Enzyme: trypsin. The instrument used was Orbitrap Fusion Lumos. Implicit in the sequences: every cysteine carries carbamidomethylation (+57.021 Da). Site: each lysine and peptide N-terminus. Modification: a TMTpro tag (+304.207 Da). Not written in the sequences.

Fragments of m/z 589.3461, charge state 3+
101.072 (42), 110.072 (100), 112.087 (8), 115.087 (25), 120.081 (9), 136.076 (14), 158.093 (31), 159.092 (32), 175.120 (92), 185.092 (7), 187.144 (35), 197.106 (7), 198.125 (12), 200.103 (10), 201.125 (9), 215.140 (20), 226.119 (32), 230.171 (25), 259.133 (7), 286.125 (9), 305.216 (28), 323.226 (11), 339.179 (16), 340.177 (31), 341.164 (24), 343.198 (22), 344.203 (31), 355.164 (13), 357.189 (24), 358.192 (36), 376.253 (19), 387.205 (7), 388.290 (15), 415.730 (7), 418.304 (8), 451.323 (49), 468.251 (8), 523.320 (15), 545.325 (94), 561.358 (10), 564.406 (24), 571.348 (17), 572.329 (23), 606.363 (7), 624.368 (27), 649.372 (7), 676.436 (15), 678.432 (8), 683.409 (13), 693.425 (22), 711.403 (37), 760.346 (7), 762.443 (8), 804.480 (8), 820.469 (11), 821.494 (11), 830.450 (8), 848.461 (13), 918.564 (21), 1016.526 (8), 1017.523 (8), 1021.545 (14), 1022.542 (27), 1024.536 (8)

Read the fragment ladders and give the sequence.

Precursor record: m/z 589.3461 | charge 3+ | neutral mass 1765.016 Da.

The y ladder begins at 19.018 (water plus a proton) and is read from the C-terminus:
y1 451.323: +432.305 = K(+304.21)
y2 564.406: +113.083 = L/I
y4 821.494: +257.088 = a gap, perhaps C(+57.02) + P, or E + Q
y5 918.564: +97.070 = P
Going from the last y ion to the whole peptide (MH+): 847.46 = an unassigned stretch

We read the b series from the N-terminus, starting from a proton (1.007):
b1 376.253: +375.246 = A with the terminal +304.21
b2 523.320: +147.067 = F
b3 624.368: +101.048 = T
b4 711.403: +87.035 = S
b5 848.461: +137.058 = H

So far the sequence reads AFTSHP<257.088>LK, with masses in place of the unread parts. Each L may be isoleucine.

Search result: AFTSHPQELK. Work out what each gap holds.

The gap of 257.088 is QE, calculated 257.101.
The whole peptide comes to 1765.002 Da, against 1765.016 measured.

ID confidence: 0.99
Annotation:
101.07 Imm-Q
110.07 Imm-H
120.08 Imm-F
305.22 whole tag
355.16 int(PQE)
376.25 b1+
415.73 b5-H2O++
451.32 y1+
523.32 b2+
564.41 y2+
606.36 b3-H2O+
624.37 b3+
683.41 a4+
711.40 b4+
804.48 y4-NH3+
820.47 a5+
821.49 y4+
830.45 b5-H2O+
848.46 b5+
918.56 y5+